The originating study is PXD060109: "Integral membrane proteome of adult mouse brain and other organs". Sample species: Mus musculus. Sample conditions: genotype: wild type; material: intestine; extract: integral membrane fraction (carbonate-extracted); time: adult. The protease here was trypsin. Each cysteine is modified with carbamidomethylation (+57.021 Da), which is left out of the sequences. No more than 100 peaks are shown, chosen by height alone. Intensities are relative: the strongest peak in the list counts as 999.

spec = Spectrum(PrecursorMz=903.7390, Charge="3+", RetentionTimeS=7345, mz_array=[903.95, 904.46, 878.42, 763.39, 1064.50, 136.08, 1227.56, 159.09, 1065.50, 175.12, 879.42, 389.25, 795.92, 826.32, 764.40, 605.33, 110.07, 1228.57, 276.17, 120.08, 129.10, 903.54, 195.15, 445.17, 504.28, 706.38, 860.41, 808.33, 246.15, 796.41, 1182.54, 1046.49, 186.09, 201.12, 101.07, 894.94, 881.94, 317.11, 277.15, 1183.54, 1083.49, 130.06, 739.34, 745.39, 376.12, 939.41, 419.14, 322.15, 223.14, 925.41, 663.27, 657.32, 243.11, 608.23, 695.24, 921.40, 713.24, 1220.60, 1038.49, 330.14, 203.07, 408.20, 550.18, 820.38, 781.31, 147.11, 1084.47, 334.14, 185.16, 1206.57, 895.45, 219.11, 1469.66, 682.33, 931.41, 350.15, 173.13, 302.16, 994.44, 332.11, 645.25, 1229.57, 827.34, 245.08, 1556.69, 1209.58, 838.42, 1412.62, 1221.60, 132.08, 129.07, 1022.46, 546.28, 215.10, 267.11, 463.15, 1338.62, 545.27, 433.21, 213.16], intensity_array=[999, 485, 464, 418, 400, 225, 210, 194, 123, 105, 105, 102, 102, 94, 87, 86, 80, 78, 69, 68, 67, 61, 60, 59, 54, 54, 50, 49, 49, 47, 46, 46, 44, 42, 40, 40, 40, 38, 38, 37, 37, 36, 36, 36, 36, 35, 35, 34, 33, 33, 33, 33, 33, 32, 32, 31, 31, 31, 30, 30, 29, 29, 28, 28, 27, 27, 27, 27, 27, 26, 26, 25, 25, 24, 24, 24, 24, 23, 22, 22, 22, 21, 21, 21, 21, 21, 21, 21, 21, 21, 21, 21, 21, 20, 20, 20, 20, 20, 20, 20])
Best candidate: LSSDEMYLVDSGGQYWDGTTDITR, probability 99%
PTMs: none; Calculated monoisotopic mass: 2708.1912 Da; Intensity explained: 54%; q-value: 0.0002; Order not fixed by the main ion series: L1-S2, S3-M6, Y7-L8, G12-Q14
Peak identities: 101.07 immonium Q; 136.08 immonium Y; 159.09 immonium W; 173.13 a2; 175.12 y1; 185.16 internal-LV-CO; 186.09 internal-GQ; 201.12 b2; 203.07 internal-SD; 213.16 internal-LV; 215.10 internal-VD; 243.11 internal-GGQ; 245.08 internal-DE; 276.17 y2; 277.15 internal-YL; 317.11 internal-DSGG; 322.15 internal-YW-CO; 330.14 internal-SGGQ; 332.11 internal-SDE; 350.15 internal-YW; 376.12 internal-DEM; 389.25 y3; 408.20 internal-MYL; 419.14 internal-SSDE; 463.15 internal-SDEM; 504.28 y4; 605.33 y5; 645.25 b6-H2O; 663.27 b6; 706.38 y6; 745.39 y7-H2O; 763.39 y7; 764.40 y7 13C; 808.33 b7-H2O; 860.41 y8-H2O; 878.42 y8; 879.42 y8 13C; 921.40 b8-H2O; 939.41 b8; 1038.49 b9; 1046.49 y9-H2O; 1064.50 y9; 1065.50 y9 13C; 1227.56 y10; 1228.57 y10 13C; 1229.57 y10 13C2; 1469.66 y13; 1556.69 y14